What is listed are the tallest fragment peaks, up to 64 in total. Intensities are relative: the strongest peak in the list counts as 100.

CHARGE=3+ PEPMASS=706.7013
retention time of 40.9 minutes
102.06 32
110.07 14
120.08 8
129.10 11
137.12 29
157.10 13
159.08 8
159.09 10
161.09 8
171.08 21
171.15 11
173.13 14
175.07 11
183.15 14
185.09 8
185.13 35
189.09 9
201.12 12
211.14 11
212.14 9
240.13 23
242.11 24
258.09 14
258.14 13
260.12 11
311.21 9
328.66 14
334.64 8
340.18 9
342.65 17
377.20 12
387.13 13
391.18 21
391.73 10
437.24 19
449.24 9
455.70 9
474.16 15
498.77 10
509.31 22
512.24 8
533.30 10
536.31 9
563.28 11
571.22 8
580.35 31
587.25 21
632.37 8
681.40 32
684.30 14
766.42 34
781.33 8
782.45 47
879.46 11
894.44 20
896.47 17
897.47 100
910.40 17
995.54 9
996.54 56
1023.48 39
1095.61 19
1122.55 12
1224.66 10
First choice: IPC[Carbamidomethyl]ESPPLEVVDTTASTK[Label:13C(6)15N(2)]R[Label:13C(6)15N(4)]
Probability correct: 0.95
Other contenders: none
Elemental formula: C77[13C]12H150N18[15N]6O32S
Calculated monoisotopic mass: 2117.0793 Da
Mass error: +1.3 ppm
Intensity explained: 69%
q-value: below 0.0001
Protein's organism: Homo sapiens
Precursor neutral mass: 2117.082 Da
Residues whose order the peaks leave open: I1-P2, C3-S5, P7-L8, S16-K18
Peak labels:
102.06	immonium E
157.10	int(SP-28)
159.08	int(AS)
161.09	int(ST-28)
171.08	int(ST-18)
183.15	a2
185.09	int(SP)
185.13	y1
189.09	int(ST)
211.14	b2
242.11	int(TAS-18)
258.09	int(PC[Carbamidomethyl])
260.12	int(TAS)
340.18	int(PLE)
387.13	int(PC[Carbamidomethyl]E)
391.73	y7^2
437.24	int(PPLE)
449.24	y8^2
474.16	int(PC[Carbamidomethyl]ES)
498.77	y9^2
509.31	y4
536.31	int(PPLEV)
571.22	int(PC[Carbamidomethyl]ESP)
580.35	y5
587.25	b5
681.40	y6
684.30	b6
766.42	y14^2
782.45	y7
879.46	y8-18
894.44	b8
897.47	y8
996.54	y9
1023.48	b9
1095.61	y10
1122.55	b10
1224.66	y11

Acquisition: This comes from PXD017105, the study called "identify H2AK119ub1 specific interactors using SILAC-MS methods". The sample comes from Homo sapiens. SILAC-labelled 293T nuclear extract; pull-down with biotinylated H2A or H2AK119ub1 mononucleosomes on streptavidin beads; light and heavy eluates combined, in-gel digested; nano-LC-MS/MS on Easy nLC 1000 with Q Exactive. Sample conditions: strain: HEK293T; material: nuclear extract pull-down; extract: mononucleosome pull-down, in-gel digest; bait: H2AK119ub1 mononucleosome and unmodified H2A mononucleosome mixed. The proteins underwent trypsin digestion. Data were collected with HCD fragmentation on Q Exactive.